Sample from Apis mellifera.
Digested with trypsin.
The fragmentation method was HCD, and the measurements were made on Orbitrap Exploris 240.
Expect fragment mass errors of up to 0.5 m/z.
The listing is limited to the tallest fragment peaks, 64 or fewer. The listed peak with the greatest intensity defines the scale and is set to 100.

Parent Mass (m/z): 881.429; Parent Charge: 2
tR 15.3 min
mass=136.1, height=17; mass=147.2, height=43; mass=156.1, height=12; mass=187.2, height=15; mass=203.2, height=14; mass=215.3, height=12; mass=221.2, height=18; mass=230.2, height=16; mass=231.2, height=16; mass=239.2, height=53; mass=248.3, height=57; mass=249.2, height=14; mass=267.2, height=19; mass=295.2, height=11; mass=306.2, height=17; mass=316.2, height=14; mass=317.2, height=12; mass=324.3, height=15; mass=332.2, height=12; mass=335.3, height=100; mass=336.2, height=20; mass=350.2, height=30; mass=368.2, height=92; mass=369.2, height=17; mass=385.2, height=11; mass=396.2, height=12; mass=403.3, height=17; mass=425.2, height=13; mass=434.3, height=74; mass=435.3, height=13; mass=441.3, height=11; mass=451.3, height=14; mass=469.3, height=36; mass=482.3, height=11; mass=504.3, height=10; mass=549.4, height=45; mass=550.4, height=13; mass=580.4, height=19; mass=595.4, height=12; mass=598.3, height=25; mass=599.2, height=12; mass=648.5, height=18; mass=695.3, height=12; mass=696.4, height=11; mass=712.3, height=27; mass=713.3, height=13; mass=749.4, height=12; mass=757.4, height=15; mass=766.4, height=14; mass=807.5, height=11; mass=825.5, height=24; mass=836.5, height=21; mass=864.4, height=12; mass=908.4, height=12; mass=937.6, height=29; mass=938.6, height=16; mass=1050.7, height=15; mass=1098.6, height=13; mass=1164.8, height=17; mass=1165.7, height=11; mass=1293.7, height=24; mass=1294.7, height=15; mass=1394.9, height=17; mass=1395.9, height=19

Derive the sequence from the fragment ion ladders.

The neutral mass is 1760.843 Da for the 2+ precursor at m/z 881.429.

y series, C-terminal end first, starting from the mass of water plus a proton (19.018):
y1 147.2: +128.2 = K/Q
y2 248.3: +101.1 = T
y3 335.3: +87.0 = S
y4 434.3: +99.0 = V
y5 549.4: +115.1 = D
y6 648.5: +99.1 = V
y7 749.4: +100.9 = T
y8 836.5: +87.1 = S
y9 937.6: +101.1 = T
y10 1050.7: +113.1 = L/I
y11 1164.8: +114.1 = N
y12 1293.7: +128.9 = E
y13 1394.9: +101.2 = T
Step from the last y ion to MH+: 367.0 = a stretch of undetermined residues

We read the b series from the N-terminus, starting from a proton (1.007):
b2 231.2: +230.2 = possibly D + D, or E + T, or M + V
b3 368.2: +137.0 = H
b4 469.3: +101.1 = T
b5 598.3: +129.0 = E
b6 712.3: +114.0 = N
b7 825.5: +113.2 = L/I

Reading, N- to C-terminus: {230.2}HTENLTSTVDVST(K/Q) (unresolved stretches are given as masses). L = Leu or Ile.

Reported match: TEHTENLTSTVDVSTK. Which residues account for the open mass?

230.2 = TE (calculated 230.090)
Calculated mass 1760.843 Da; observed 1760.843 Da.

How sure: high, 99%
Marked peaks: 335.3 y(3), 368.2 b(3), 434.3 y(4), 248.3 y(2), 549.4 y(5), 147.2 y(1), 469.3 b(4), 350.2 b(3)-H2O, 937.6 y(9), 712.3 b(6), 598.3 b(5), 825.5 b(7), 1293.7 y(12), 836.5 y(8), 580.4 b(5)-H2O, 648.5 y(6), 1164.8 y(11), 1394.9 y(13), 369.2 b(3) isotope, 230.2 y(2)-H2O, 938.6 y(9) isotope, 231.2 b(2), 1294.7 y(12) isotope, 1050.7 y(10), 766.4 y(14)++, 451.3 b(4)-H2O, 203.2 a(2), 713.3 b(6) isotope, 435.3 y(4) isotope, 550.4 y(5) isotope, 749.4 y(7), 599.2 b(5) isotope, 695.3 b(6)-NH3, 908.4 b(8)-H2O, 1165.7 y(11) isotope, 807.5 b(7)-H2O, 441.3 a(4)